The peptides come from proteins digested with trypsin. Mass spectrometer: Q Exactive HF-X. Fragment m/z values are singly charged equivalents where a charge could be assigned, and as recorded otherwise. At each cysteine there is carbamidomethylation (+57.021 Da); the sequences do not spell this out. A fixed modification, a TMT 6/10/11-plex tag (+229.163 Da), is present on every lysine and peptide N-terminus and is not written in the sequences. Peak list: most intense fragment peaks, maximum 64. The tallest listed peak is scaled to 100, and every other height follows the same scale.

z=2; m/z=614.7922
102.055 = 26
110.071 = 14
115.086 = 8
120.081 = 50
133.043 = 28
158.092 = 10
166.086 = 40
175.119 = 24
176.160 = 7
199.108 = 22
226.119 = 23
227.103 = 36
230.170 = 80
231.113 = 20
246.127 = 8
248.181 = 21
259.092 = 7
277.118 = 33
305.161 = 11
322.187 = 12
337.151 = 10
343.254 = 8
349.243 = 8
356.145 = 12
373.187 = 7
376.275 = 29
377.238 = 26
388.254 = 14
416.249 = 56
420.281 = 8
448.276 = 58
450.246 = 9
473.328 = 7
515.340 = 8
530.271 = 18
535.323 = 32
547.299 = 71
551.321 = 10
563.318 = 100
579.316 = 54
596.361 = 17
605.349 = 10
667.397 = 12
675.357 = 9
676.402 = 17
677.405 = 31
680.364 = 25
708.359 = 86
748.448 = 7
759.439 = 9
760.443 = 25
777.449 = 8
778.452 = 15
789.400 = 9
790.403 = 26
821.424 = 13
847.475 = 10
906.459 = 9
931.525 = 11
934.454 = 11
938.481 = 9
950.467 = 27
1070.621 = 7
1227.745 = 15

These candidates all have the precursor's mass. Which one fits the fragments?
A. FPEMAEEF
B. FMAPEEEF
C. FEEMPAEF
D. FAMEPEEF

D: FAMEPEEF.

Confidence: 99%
Assigned peaks: 102.055 (imm E), 120.081 (imm F), 166.086 (y1), 230.170 (cleaved tag), 277.118 (y2-H2O), 349.243 (a1), 356.145 (internal EPE), 377.238 (b1), 420.281 (a2), 448.276 (b2), 551.321 (a3), 579.316 (b3), 680.364 (a4), 708.359 (b4), 906.459 (a6), 934.454 (b6)